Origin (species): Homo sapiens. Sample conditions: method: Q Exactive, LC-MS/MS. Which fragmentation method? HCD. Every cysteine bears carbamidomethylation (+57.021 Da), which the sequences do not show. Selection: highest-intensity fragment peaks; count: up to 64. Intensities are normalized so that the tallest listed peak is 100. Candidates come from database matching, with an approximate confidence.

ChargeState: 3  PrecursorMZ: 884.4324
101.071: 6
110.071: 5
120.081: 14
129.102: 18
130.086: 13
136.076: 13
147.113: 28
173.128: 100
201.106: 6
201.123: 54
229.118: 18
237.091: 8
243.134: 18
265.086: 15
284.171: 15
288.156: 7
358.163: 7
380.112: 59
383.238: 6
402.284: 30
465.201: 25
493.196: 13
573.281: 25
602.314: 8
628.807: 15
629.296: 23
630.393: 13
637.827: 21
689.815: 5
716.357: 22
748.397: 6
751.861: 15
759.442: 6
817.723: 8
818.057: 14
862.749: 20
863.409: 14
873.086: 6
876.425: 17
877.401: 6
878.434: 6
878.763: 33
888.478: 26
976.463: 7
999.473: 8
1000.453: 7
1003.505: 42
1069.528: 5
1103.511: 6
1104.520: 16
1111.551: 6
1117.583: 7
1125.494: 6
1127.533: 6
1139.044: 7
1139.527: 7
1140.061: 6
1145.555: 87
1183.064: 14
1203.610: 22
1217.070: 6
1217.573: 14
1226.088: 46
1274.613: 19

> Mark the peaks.
y1 147.11
y3 402.28
y5 630.39
y6 759.44
y7 888.48
y8 1003.51
y10 1203.61
y10²⁺ 602.31
y11²⁺ 637.83
y21²⁺ 1139.04
y23²⁺ 1226.09
y23³⁺ 817.72
b2 201.12
b3 288.16
b9 877.40
b10 976.46
b11 1104.52
b22²⁺ 1125.49
y1-H2O 129.10
y1-NH3 130.09
y23-H2O²⁺ 1217.07
y23-NH3²⁺ 1217.57
a2 173.13
precursor-H2O³⁺ 878.43
precursor-NH3³⁺ 878.76
internal LD 229.12
internal EL 243.13
internal LDE 358.16
immonium Q 101.07
y23³⁺ isotope 818.06

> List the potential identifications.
{"SLSSGSSRDVQGTDASLDEELDRVK": 0.99}